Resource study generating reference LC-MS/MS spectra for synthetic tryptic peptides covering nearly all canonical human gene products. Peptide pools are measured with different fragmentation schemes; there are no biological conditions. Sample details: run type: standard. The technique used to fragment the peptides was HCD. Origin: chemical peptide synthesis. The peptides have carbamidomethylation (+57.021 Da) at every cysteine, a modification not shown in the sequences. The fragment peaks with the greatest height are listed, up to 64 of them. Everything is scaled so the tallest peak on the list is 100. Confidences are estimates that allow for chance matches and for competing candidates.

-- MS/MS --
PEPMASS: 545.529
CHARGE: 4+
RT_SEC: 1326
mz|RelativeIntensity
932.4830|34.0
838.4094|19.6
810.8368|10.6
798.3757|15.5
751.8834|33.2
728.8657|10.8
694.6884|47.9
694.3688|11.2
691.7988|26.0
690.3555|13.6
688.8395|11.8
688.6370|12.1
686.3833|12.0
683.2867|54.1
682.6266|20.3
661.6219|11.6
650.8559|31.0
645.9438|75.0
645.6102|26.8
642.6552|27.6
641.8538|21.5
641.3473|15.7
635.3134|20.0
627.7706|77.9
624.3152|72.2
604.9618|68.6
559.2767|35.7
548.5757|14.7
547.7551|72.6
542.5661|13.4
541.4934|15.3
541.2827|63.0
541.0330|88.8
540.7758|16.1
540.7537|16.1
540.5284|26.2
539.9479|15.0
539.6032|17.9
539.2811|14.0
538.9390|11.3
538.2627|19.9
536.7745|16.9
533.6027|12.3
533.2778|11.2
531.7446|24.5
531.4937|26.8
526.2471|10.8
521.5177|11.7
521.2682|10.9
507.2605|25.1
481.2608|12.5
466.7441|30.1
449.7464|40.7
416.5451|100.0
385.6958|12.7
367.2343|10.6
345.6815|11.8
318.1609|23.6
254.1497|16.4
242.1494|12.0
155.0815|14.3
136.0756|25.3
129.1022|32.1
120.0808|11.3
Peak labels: [(449.7464, "y7++"), (507.2605, "y8++"), (624.3152, "y10++"), (416.5451, "y10+++"), (688.8395, "y11++"), (838.4094, "y14++"), (559.2767, "y14+++"), (604.9618, "y15+++"), (642.6552, "y16+++"), (694.6884, "y18+++"), (521.2682, "y18++++"), (155.0815, "b2+"), (254.1497, "b3+"), (367.2343, "b4+"), (690.3555, "b7+"), (345.6815, "b7++"), (932.4830, "b9+"), (466.7441, "b9++"), (541.0330, "parent-H2O++++"), (521.5177, "y18++++ isotope"), (541.2827, "parent-H2O++++ isotope")]
Peptide call: PGVLHGELEPHDHTSRLER
ID confidence: 0.99
PTMs: none; Matched intensity: 44%; Precursor neutral mass: 2178.087 Da; Order not fixed by the main ion series: G6-E7, P10-H11, H13-R19